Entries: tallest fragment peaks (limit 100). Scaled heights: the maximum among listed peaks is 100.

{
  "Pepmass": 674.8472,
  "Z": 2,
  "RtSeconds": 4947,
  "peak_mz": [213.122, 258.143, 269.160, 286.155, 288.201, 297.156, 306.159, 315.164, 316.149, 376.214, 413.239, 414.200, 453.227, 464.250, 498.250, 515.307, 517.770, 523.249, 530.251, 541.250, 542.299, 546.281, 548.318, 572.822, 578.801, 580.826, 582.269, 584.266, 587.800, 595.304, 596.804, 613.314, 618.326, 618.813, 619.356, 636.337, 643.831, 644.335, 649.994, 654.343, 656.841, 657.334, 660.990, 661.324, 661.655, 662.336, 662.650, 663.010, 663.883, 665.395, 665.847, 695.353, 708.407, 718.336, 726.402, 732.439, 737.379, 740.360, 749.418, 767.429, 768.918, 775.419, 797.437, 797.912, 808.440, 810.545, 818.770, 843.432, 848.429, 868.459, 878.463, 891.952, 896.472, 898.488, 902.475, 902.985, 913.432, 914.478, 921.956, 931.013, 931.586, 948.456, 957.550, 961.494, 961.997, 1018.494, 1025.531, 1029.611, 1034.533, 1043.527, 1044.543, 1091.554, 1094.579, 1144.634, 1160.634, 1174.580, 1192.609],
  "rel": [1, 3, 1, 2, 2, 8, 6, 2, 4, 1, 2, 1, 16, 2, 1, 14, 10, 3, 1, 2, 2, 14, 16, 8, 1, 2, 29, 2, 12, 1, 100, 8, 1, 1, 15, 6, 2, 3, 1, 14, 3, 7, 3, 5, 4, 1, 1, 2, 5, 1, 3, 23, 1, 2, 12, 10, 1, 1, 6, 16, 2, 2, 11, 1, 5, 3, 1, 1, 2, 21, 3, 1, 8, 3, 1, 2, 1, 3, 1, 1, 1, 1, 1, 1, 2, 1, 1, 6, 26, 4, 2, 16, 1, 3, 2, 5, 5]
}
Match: GVTGPELIEFMR (confidence 0.99)
Molecular formula: C60H97N15O18S; Calculated monoisotopic mass: 1347.6857 Da; Precursor error: -4.3 ppm; Intensity explained: 58%; Bond coverage: 9 of 11; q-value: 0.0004; Order not shown by the fragments: G1-V2, P5-E6
Interpreted peaks: b3 258.143, b4-H2O 297.156, y2 306.159, b4 315.164, y3 453.227, y8++ 517.770, b6-H2O 523.249, y9++ 546.281, y4 582.269, y10-H2O++ 587.800, y10++ 596.804, b7-H2O 636.337, b7 654.343, prec-H2O++ 665.847, y5 695.353, b8-H2O 749.418, b8 767.429, y6 808.440, b9-H2O 878.463, b9 896.472, b10-H2O 1025.531, y8 1034.533, y9 1091.554, b11 1174.580, y10 1192.609

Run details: The proteins were cleaved with trypsin. These are CID spectra acquired on LTQ Orbitrap Velos.